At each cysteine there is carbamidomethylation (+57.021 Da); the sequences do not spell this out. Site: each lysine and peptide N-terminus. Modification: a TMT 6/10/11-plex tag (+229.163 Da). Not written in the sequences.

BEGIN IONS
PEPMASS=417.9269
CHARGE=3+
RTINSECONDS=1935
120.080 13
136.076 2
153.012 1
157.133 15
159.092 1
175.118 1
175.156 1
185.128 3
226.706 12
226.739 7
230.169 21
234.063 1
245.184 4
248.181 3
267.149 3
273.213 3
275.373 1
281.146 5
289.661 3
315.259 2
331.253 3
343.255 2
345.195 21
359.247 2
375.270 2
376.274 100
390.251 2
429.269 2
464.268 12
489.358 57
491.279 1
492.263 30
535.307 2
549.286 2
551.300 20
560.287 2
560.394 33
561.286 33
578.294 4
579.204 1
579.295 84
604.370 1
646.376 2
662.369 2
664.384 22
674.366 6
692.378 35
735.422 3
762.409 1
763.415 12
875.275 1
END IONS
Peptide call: DFSLALK, very high
Mods: only the fixed ones
Molecular formula: C53[13C]8H100N10[15N]2O15
Calculated mass: 1250.7640 Da
Share of listed intensity explained: 87%
Order not fixed by the main ion series: none
Identified fragments: imm(F) at 120.080, int. LA-CO at 157.133, int. LA at 185.128, whole tag at 230.169, y2++ at 245.184, b1+ at 345.195, y1-NH3+ at 359.247, y1+ at 376.274, a2+ at 464.268, y2+ at 489.358, b2+ at 492.263, a3+ at 551.300, y3+ at 560.394, b3-H2O+ at 561.286, b3+ at 579.295, a4+ at 664.384, b4-H2O+ at 674.366, b4+ at 692.378, a5+ at 735.422, b5+ at 763.415

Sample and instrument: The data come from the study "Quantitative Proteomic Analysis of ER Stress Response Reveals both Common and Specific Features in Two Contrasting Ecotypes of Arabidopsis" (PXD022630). In terms of species, the sample is from Arabidopsis thaliana. Recorded for this sample: material: whole seedlings. Peptides were produced with trypsin as the protease. Instrument used: Q Exactive. Fragmentation used: HCD.